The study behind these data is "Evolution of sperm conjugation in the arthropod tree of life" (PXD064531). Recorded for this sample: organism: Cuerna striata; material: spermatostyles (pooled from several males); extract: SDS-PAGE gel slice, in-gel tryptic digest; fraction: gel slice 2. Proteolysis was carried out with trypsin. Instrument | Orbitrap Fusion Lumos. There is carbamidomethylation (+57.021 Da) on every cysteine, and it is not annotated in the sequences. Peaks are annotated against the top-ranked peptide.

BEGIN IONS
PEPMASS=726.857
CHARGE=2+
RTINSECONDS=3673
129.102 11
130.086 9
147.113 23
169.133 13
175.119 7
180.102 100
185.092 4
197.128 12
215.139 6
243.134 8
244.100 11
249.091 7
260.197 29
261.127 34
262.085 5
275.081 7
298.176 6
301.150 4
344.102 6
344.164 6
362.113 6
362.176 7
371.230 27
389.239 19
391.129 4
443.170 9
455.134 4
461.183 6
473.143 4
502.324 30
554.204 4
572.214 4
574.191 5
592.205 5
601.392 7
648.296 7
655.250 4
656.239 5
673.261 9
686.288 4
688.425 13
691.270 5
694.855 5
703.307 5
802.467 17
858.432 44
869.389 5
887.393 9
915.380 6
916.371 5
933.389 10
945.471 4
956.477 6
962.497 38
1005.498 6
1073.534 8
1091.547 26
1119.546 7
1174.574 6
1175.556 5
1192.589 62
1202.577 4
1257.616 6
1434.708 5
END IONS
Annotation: 147.113 y1, 260.197 y2, 389.239 y3, 502.324 y4, 601.392 y5, 688.425 y6, 802.467 y7, 962.497 y8, 1091.547 y9, 1192.589 y10, 261.127 b2, 362.176 b3, 129.102 y1-H2O, 130.086 y1-NH3, 371.230 y3-H2O, 945.471 y8-NH3, 1073.534 y9-H2O, 1174.574 y10-H2O, 1175.556 y10-NH3, 197.128 b2-CH4SO, 298.176 b3-CH4SO, 344.164 b3-H2O, 887.393 b8-CH4SO, 933.389 b8-H2O, 694.855 precursor-CH4SO^2, 215.139 internal-IE-CO, 243.134 internal-IE, 249.091 internal-M[Oxidation]T, 275.081 internal-CN, 301.150 internal-NSV, 344.102 internal-CNS-H2O, 362.113 internal-CNS, 391.129 internal-TEC, 461.183 internal-CNSV
Peptide call: LM[Oxidation]TECNSVIEIK - almost certain, 99%
Calculated mass: 1451.7000 Da
Matched intensity: 61%
Cleavages seen: 10 of 11
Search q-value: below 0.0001
Neutral mass: 1451.699 Da
Order not fixed by the main ion series: L1-M2
Probable second peptide in the scan: SVM[Oxidation]NFPIGGETER/2 at m/z 726.84, with 175.119 y1, 648.296 y6, 858.432 y8, 1005.498 y9, 1119.546 y10